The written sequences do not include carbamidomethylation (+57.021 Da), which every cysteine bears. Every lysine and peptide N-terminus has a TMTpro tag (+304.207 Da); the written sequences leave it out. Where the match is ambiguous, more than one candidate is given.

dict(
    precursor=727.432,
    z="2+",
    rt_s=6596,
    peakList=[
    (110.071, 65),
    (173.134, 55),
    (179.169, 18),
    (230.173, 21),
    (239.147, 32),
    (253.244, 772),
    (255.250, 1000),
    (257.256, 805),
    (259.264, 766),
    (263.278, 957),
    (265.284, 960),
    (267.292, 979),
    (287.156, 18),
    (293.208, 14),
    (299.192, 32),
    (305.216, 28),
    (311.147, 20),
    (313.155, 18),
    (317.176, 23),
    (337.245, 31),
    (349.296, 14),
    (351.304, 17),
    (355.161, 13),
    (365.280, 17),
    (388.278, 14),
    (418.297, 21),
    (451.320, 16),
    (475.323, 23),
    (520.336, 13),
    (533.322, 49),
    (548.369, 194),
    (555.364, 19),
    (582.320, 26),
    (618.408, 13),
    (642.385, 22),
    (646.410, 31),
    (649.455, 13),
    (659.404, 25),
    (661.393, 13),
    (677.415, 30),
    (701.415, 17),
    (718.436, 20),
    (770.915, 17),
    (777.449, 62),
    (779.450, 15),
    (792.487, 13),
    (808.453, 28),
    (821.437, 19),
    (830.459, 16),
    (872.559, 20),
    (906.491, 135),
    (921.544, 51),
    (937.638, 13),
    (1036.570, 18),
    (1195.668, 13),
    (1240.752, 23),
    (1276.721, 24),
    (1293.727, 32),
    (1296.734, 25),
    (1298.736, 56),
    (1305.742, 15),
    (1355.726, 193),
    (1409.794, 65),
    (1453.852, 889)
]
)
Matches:
1. LDIMEPK | 0.85
2. none of these | 0.15
Modifications: only the fixed ones; Monoisotopic mass: 1452.8507 Da; Peptide ends: one end was not made by the enzyme; Order not fixed by the main ion series: none
Matched peaks:
y1 451.320
y2 548.369
y3 677.415
y4 808.453
y5 921.544
y6 1036.570
b1 418.297
b2 533.322
b3 646.410
b4 777.449
b5 906.491
y3-H2O 659.404
a3 618.408
p-H2O++ 718.436
p 1453.852
tag ion 305.216

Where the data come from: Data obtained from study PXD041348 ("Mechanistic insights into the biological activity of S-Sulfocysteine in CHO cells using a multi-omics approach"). The sample under study is from Cricetulus griseus. Sample details: run type: fraction series; strain: CHO-K1 GS; material: cells; extract: tryptic peptides, high pH reversed-phase fraction; fraction: fraction 3. Protein digestion was performed with trypsin. The measurements were made on timsTOF Pro.